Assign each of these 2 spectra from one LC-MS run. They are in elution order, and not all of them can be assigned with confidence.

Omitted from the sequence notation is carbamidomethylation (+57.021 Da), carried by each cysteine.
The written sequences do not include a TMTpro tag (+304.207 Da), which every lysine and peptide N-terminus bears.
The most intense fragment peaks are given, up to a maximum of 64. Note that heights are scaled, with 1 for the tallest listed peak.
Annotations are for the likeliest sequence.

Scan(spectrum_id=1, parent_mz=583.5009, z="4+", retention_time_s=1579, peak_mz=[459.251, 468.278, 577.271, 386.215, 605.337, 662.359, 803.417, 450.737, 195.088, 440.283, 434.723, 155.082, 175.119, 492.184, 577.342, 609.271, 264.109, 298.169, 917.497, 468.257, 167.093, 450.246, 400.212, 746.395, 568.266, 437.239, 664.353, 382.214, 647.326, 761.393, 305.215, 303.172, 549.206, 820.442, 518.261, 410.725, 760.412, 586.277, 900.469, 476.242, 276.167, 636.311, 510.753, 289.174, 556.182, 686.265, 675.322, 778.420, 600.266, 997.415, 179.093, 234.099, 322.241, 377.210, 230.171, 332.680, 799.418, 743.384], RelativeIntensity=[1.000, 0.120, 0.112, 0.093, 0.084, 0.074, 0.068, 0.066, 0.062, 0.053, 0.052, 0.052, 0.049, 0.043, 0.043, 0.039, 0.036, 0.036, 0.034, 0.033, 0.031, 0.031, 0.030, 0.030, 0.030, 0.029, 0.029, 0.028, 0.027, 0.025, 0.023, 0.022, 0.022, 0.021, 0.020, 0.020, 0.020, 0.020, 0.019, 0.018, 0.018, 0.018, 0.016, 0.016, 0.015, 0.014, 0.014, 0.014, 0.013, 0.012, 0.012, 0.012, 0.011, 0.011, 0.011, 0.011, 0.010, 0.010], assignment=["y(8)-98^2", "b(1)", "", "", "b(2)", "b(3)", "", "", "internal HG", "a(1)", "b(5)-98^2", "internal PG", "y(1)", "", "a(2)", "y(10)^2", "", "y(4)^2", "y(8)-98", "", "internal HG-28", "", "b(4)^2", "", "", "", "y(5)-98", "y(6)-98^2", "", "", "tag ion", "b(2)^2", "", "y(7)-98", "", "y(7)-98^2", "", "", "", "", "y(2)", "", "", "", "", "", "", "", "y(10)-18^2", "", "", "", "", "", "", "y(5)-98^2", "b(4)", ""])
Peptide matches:
- YHGHS[Phospho]M[Oxidation]SDPGVS[Phospho]YRTR selected as M+1	50%
- YHGHSM[Oxidation]S[Phospho]DPGVS[Phospho]YRTR selected as M+1	45%
The peaks do not settle the modification site.

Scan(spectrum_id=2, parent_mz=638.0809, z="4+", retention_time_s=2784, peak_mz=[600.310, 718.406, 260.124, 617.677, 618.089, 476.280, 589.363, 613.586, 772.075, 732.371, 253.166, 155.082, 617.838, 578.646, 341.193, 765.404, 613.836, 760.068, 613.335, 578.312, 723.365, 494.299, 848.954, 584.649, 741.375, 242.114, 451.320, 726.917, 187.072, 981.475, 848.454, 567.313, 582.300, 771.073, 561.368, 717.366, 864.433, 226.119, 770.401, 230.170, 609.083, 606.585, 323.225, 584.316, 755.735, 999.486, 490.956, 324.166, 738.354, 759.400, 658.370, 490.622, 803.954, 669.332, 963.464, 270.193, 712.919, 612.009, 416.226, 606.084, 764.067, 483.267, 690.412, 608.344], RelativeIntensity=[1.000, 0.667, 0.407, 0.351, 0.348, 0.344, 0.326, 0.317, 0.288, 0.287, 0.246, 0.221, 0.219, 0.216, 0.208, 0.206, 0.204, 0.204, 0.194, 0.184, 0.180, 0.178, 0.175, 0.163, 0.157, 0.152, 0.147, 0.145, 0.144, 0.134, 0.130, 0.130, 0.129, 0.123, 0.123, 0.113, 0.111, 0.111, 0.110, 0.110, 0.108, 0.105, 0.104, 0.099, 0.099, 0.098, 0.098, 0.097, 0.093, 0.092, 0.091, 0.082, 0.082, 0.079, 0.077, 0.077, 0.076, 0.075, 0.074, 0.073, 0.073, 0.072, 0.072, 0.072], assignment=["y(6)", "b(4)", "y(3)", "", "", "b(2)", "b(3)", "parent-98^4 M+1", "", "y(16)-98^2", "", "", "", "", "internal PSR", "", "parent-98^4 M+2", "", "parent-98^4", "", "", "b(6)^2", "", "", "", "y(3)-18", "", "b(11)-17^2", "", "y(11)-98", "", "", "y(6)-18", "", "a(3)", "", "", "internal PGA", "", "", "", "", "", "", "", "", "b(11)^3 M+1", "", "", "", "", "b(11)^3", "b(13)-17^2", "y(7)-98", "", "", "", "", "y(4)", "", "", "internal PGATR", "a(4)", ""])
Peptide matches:
- GNLELRPGATRPGASS[Phospho]PSRPGS selected as M+1	75%
- GNLELRPGATRPGAS[Phospho]SPSRPGS selected as M+1	5%
- GNLELRPGAT[Phospho]RPGASSPSRPGS selected as M+1	5%
The peaks do not settle the modification site.

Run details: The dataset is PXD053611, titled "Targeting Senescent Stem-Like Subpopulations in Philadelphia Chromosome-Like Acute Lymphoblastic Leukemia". This one is from Mus musculus. The proteins were cleaved with trypsin. For these measurements the instrument was Q Exactive HF and fragmentation was done by HCD.